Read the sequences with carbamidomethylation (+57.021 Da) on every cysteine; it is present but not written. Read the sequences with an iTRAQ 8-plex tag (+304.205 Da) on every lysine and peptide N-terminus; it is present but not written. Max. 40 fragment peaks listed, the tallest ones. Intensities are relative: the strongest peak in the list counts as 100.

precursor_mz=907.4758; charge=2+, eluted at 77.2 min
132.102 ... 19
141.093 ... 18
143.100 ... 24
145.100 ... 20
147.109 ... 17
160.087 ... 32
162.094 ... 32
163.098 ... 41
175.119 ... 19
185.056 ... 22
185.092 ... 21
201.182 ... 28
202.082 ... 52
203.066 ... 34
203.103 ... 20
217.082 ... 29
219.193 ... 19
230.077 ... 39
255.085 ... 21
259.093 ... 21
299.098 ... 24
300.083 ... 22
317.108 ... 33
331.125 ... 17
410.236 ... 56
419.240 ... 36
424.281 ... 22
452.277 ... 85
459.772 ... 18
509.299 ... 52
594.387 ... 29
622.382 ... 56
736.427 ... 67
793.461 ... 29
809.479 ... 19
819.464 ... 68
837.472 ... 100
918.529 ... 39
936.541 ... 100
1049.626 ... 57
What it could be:
- FGLNTVLTTDNSDL (confident)
PTMs: only the fixed ones | Monoisotopic mass: 1812.9412 Da | Share of listed intensity explained: 69% | Bonds covered: 8 of 13 | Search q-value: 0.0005 | Protein: Prenylcysteine oxidase 1 (PCYOX1, Q9UHG3) | Protein positions: 365-378 | Organism: Homo sapiens | Precursor neutral mass: 1812.937 Da | Stretches of unproven order: T8-D13
Peak annotations: 132.102 [y1] | 452.277 [b1] | 509.299 [b2] | 622.382 [b3] | 736.427 [b4] | 837.472 [b5] | 936.541 [b6] | 1049.626 [b7] | 819.464 [b5-H2O] | 918.529 [b6-H2O] | 424.281 [a1] | 594.387 [a3] | 809.479 [a5] | 185.056 [internal-SD-H2O] | 185.092 [internal-TT-H2O] | 202.082 [internal-NS] | 203.066 [internal-SD] | 203.103 [internal-TT] | 217.082 [internal-TD] | 230.077 [internal-DN] | 299.098 [internal-DNS-H2O] | 317.108 [internal-DNS] | 331.125 [internal-TDN]

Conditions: Source species: Homo sapiens. Proteins were subjected to digestion with trypsin. Instrument for these spectra: Q Exactive.